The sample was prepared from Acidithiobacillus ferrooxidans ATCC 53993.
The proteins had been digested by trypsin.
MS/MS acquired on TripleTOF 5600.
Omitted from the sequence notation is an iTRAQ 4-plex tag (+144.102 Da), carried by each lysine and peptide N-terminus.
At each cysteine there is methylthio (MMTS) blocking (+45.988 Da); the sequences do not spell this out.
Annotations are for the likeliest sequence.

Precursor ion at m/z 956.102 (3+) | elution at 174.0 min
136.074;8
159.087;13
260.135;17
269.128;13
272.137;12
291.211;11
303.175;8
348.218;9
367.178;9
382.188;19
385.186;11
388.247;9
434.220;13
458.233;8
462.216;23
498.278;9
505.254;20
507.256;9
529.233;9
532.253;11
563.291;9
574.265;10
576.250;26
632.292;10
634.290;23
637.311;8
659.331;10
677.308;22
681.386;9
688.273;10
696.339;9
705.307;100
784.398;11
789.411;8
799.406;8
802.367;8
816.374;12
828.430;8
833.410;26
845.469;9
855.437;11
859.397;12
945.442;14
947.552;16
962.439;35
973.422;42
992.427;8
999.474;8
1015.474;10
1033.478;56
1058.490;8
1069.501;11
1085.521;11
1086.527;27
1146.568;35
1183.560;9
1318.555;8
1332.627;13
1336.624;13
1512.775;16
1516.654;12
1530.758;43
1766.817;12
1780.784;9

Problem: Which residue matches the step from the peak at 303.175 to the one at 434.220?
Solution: The gap amounts to 131.045; the matching residue is methionine (M) at residue mass 131.040.

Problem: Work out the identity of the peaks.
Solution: 303.175: y3 | 434.220: y4 | 505.254: y5 | 634.290: y6 | 833.410: y8 | 962.439: y9 | 1033.478: y10 | 1146.568: y11 | 1332.627: y12 | 1530.758: y14 | 1780.784: y16 | 260.135: b1 | 462.216: b3 | 576.250: b4 | 705.307: b5 | 802.367: b6 | 973.422: b8 | 816.374: y8-NH3 | 1015.474: y10-H2O | 688.273: b5-NH3 | 1318.555: b11-H2O | 1516.654: b13-H2O | 677.308: a5 | 269.128: internal PGN | 367.178: internal PTW-H2O | 385.186: internal PTW

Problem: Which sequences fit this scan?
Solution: DMANEPGNICTPTWLAEQAEAMAGR
ID confidence: 99%

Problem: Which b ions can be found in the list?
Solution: b1, b3, b4, b5, b6 and b8.